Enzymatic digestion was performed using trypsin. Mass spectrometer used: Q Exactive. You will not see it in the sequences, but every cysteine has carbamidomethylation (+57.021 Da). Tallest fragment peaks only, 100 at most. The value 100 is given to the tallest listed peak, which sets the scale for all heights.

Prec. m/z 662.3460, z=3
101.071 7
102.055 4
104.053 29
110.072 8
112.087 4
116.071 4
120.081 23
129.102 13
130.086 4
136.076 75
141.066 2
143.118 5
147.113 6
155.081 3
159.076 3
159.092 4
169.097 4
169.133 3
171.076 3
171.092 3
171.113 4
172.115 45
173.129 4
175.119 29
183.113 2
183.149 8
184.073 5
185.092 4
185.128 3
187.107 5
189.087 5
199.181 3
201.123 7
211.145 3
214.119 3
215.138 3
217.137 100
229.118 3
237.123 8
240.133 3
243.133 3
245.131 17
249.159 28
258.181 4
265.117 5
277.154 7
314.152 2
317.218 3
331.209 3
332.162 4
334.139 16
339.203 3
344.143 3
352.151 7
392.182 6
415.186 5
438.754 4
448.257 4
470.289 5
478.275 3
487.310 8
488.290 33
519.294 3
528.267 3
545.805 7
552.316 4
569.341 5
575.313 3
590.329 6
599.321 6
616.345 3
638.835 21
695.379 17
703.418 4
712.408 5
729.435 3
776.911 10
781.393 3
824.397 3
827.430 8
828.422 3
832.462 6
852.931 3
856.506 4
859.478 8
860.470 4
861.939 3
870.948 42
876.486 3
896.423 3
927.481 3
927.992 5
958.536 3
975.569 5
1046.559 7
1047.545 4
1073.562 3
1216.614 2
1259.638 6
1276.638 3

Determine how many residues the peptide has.
Residues: 17.

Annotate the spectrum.
175.119 [y(1)+ +R], 487.310 [y(4)+ +GVR], 616.345 [y(5)+ +E], 729.435 [y(6)+ +L], 438.754 [y(7)++ +F], 975.569 [y(8)+ +V], 488.290 [y(8)++], 545.805 [y(9)++ +D], 638.835 [y(11)++ +GE], 695.379 [y(12)++ +L], 776.911 [y(13)++ +Y], 827.430 [y(14)++ +T], 870.948 [y(15)++ +S], 927.481 [y(16)++ +I], 245.131 [b(2)+ +MI], 332.162 [b(3)+ +S], 470.289 [y(4)-NH3+], 599.321 [y(5)-NH3+], 712.408 [y(6)-NH3+], 859.478 [y(7)-NH3+], 958.536 [y(8)-NH3+], 1073.562 [y(9)-NH3+], 1259.638 [y(11)-NH3+], 861.939 [y(15)-H2O++], 314.152 [b(3)-H2O+], 217.137 [a(2)+], 143.118 [internal LG-CO], 171.076 [internal ST-H2O], 171.113 [internal LG], 173.129 [internal IS-CO], 183.113 [internal IS-H2O], 189.087 [internal ST], 201.123 [internal IS], 215.138 [internal LE-CO], 237.123 [internal TY-CO], 243.133 [internal LE], 249.159 [internal YL-CO], 265.117 [internal TY], 277.154 [internal YL], 334.139 [internal STY-H2O], 344.143 [internal EDV], 352.151 [internal STY], 102.055 [imm(E)], 104.053 [imm(M)], 112.087 [imm(R-NH3)], 120.081 [imm(F)], 136.076 [imm(Y)]

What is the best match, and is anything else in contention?
MISTYLGEDVFLEGVRR
Certainty: 99%

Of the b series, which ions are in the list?
b2 and b3.

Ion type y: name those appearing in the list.
y1, y4, y5, y6, y7, y8, y9, y11, y12, y13, y14, y15 and y16.

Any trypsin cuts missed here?
1; cleavage was missed after R16.

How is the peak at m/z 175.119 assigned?
mz=175.119; ion=y(1)+; description=the last residue (R), charge 1+